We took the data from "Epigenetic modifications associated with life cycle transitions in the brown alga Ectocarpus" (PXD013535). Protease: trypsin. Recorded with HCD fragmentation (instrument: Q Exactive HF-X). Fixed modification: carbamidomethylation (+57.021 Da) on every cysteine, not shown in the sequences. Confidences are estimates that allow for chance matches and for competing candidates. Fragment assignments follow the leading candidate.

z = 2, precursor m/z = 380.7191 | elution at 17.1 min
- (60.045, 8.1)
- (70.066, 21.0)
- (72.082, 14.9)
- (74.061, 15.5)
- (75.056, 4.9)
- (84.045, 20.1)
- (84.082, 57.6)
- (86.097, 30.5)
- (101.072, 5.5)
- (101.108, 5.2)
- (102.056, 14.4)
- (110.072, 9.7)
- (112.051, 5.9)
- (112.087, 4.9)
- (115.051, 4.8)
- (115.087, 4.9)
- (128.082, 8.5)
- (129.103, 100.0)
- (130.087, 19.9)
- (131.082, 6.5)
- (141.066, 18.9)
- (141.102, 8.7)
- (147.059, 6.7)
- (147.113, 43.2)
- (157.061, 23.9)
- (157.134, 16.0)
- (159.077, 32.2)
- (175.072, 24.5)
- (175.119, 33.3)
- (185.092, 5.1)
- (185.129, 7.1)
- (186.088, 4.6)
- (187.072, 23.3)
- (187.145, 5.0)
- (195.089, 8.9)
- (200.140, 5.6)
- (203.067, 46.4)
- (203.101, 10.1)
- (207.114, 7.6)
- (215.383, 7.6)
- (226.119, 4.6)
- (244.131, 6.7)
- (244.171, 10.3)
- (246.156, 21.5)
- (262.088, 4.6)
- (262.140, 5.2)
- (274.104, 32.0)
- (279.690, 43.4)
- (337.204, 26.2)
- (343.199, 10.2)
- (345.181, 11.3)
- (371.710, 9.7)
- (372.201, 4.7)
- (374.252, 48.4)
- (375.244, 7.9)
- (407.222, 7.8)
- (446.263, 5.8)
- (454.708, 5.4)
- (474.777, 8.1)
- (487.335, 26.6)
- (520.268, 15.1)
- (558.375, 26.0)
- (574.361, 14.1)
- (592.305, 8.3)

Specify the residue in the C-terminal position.
Arginine, written R.

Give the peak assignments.
mz,ion
175.119,y1 +R
246.156,y2 +A
374.252,y3 +K
487.335,y4 +L
244.171,y4^2
558.375,y5 +A
279.690,y5^2
337.204,y6^2 +D
203.067,b2 +SD
274.104,b3 +A
60.045,a1
175.072,a2
84.082,imm K-NH3
86.097,imm L/I
101.108,imm K
112.087,imm R-NH3

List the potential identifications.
{"SDALKAR": "high, 99%"}

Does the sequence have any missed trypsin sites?
1 altogether: after K5.

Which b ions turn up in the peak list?
b2 and b3.

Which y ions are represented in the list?
y1, y2, y3, y4, y5 and y6.